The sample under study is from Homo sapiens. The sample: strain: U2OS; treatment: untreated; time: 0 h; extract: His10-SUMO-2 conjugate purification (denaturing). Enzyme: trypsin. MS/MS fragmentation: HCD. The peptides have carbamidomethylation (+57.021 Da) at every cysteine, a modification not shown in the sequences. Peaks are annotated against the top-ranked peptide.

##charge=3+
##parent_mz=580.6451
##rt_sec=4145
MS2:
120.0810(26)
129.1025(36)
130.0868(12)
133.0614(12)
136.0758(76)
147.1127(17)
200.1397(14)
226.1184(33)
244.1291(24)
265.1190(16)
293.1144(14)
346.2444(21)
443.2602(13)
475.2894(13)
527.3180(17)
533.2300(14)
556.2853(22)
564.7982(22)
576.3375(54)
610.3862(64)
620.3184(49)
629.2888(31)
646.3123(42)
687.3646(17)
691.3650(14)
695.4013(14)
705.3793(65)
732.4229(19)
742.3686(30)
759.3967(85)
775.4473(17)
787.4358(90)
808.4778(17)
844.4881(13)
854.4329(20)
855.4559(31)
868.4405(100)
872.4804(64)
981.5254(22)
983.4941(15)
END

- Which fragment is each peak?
  147.1127 y1 +K, 346.2444 y3 +AK, 475.2894 y4 +E, 576.3375 y5 +T, 705.3793 y6 +E, 868.4405 y7 +Y, 981.5254 y8 +I, 775.4473 y12++, 533.2300 b3 +[Carbamyl]-M[Oxidation]WR, 646.3123 b4 +L, 759.3967 b5 +L, 872.4804 b6 +I, 129.1025 y1-H2O, 130.0868 y1-NH3, 687.3646 y6-H2O, 629.2888 b4-NH3, 695.4013 b5-CH4SO, 742.3686 b5-NH3, 808.4778 b6-CH4SO, 855.4559 b6-NH3, 844.4881 a6, 200.1397 int. AK, 265.1190 int. YE-CO, 293.1144 int. YE, 136.0758 Imm-Y

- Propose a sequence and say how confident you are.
  [Carbamyl]-M[Oxidation]WRLLIYETEAKK (confidence 0.99)

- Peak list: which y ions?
  y1, y3, y4, y5, y6, y7, y8 and y12.

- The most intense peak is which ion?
  m/z 868.4405 is due to y7, that is, the last 7 residues (YETEAKK), charge 1+.